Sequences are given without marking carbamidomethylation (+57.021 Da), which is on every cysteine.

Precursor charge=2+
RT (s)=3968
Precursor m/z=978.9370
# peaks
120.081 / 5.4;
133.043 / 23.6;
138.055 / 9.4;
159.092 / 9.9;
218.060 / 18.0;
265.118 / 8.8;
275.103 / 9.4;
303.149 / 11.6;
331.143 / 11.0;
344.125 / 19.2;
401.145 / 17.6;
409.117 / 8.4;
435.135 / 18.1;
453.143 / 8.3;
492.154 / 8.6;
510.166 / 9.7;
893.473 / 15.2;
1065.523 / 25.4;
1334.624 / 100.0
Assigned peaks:
y7 893.47
y9 1065.52
y12 1334.62
b3 453.14
b4 510.17
b2-H2O 275.10
b3-H2O 435.14
b4-H2O 492.15
a2 265.12
internal-CG 218.06
internal-CGI 331.14
immonium F 120.08
immonium C(cam) 133.04
Sequence: EYCGIPGDGDEELLRFS [90%]
Molecular formula: C84H125N21O31S; Monoisotopic mass: 1955.8571 Da; Matched intensity: 77%; Backbone bonds with an ion: 5 of 16; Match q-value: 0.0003; Taxon: Equus caballus; Precursor neutral mass: 1955.859 Da

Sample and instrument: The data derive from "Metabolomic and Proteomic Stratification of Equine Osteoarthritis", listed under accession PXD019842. Sample: Equus caballus. The sample: material: synovial fluid; extract: ProteoMiner depleted. The proteins underwent trypsin digestion. The data come from Q Exactive.